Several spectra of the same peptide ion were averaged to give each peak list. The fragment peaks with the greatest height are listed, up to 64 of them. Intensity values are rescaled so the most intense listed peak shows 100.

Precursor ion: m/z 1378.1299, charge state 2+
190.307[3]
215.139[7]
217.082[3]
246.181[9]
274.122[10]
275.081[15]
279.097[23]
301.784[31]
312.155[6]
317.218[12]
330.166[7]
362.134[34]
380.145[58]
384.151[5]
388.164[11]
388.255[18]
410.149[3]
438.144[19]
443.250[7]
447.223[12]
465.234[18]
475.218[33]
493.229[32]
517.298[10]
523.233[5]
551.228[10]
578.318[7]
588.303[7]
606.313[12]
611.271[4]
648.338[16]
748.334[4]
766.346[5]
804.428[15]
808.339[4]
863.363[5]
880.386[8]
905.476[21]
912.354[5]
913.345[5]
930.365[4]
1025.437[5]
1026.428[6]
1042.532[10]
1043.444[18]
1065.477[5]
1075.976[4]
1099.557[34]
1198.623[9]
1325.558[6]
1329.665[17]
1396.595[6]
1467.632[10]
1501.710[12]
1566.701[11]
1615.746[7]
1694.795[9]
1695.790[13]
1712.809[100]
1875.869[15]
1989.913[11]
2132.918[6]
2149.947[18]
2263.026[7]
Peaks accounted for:
246.181,y2
317.218,y3
388.255,y4
517.298,y5
648.338,y6
804.428,y8
905.476,y9
1042.532,y10
1099.557,y11
1198.623,y12
1329.665,y13
1501.710,y15
1615.746,y16
1712.809,y17
1875.869,y18
1989.913,y19
2149.947,y20
2263.026,y21
279.097,b2
380.145,b3
493.229,b4
606.313,b5
766.346,b6
880.386,b7
1043.444,b8
1694.795,y17-H2O
1695.790,y17-NH3
2132.918,y20-NH3
362.134,b3-H2O
475.218,b4-H2O
588.303,b5-H2O
748.334,b6-H2O
863.363,b7-NH3
1025.437,b8-H2O
1026.428,b8-NH3
465.234,a4
578.318,a5
215.139,internal-TI
217.082,internal-DT
274.122,internal-IC(+57.02)
275.081,internal-C(+57.02)N
312.155,internal-DTI-H2O
330.166,internal-DTI
384.151,internal-PNGD
388.164,internal-IC(+57.02)N
438.144,internal-C(+57.02)NY
443.250,internal-DTII
551.228,internal-IC(+57.02)NY
Possible identities:
#1 YDTIIC(+57.02)NYPNGDMVGHTGVMEAAVK - confident
Modified residues: carbamidomethylation on C6 | Formula: C118H183N31O39S3 | Share of listed intensity explained: 86% | From protein: 2,3-bisphosphoglycerate-independent phosphoglycerate mutase (gpmI, P37689) | Position in protein: 392-416 | Residues whose order the peaks leave open: Y1-D2, G11-D12, G18-V19, V24-K25

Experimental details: Sample from Escherichia coli. The method of fragmentation was HCD.